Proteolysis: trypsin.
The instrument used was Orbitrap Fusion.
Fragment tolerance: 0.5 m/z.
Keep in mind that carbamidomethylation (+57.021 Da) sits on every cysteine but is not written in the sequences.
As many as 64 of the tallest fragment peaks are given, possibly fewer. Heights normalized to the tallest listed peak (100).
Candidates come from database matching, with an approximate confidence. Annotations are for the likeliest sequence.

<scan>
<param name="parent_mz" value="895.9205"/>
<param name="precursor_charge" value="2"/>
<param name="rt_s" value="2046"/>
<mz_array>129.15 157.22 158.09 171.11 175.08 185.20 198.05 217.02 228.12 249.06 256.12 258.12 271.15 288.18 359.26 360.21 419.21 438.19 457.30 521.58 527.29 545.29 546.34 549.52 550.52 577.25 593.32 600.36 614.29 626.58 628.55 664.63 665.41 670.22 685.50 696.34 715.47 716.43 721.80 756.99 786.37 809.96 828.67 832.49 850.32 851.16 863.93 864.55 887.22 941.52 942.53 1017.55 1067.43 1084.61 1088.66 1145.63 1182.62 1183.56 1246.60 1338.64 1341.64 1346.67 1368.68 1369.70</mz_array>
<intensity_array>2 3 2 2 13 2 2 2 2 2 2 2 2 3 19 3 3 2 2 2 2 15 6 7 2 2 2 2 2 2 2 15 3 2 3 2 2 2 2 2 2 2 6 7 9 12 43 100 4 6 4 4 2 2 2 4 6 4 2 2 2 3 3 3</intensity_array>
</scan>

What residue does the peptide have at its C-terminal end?
Arginine (R).

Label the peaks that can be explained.
y1 +R 175.08; y2 +I 288.18; y3 +A 359.26; y5 +AD 545.29; y9 941.52; y10²⁺ +R 549.52; y12²⁺ +TE 664.63; y13²⁺ +D 721.80; b7 850.32; b11 1246.60; y2-NH3 271.15; y5-H2O 527.29; y3 iso1 360.21; y5 iso1 546.34; y9 iso1 942.53

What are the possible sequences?
M[Oxidation]NSDTERPALDADAIR
Assignment confidence: confident, 99%
Next best: -

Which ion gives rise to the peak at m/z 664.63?
Ion y12²⁺ is the peak at m/z 664.63: the last 12 residues (TERPALDADAIR), charge 2+.